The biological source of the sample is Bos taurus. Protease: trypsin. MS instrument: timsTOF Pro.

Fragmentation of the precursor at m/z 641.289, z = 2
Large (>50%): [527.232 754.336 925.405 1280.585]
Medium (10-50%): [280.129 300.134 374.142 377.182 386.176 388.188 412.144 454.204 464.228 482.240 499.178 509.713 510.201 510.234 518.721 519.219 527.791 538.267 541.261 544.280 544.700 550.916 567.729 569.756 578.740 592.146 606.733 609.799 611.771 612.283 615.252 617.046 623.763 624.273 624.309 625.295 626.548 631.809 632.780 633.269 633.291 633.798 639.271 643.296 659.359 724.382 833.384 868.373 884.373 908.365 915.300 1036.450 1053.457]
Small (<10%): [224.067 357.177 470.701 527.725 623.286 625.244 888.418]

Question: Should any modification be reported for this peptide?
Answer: None to report.

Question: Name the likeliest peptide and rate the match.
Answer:
- EVQGNESDTFR - very high

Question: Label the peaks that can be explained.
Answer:
b3: 357.177
y8-H2O^2: 454.204
b5-H2O: 510.234
y9-NH3^2: 518.721
y9^2: 527.232
y4: 538.267
y5: 625.295
p-NH3^2: 632.780
b6-H2O: 639.271
y6: 754.336
y7: 868.373
y8-NH3: 908.365
y8: 925.405
y9: 1053.457

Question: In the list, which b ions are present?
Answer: b3.